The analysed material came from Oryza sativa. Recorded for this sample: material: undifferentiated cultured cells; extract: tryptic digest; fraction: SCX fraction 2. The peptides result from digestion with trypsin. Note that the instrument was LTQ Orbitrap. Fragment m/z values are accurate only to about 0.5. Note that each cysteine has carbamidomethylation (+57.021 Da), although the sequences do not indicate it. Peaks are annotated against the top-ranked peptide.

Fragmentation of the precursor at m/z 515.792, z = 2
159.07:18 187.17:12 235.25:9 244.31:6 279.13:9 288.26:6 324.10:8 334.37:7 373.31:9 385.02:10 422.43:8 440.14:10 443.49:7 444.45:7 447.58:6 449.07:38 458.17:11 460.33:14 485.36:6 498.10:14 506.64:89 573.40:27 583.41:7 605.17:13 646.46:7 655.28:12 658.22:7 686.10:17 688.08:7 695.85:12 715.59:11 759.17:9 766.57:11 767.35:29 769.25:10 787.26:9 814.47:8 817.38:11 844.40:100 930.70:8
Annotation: 844.40 [y8] | 506.64 [precursor-18(2+)] | 573.40 [y5] | 159.07 [a2] | 686.10 [y6] | 460.33 [y4] | 187.17 [b2] | 458.17 [b5] | 769.25 [b8-18 or y7-18] | 440.14 [b5-18] | 373.31 [y3] | 787.26 [b8 or y7] | 658.22 [b7]
Best hit: SVGTLISEPK
Chance of being right: 99%
Close rivals: none
Modified residues: none
Formula: C45H79N11O16
Bonds covered: 5 of 9
Taxon: Oryza sativa
Stretches of unproven order: S1-V2, G3-T4, E8-K10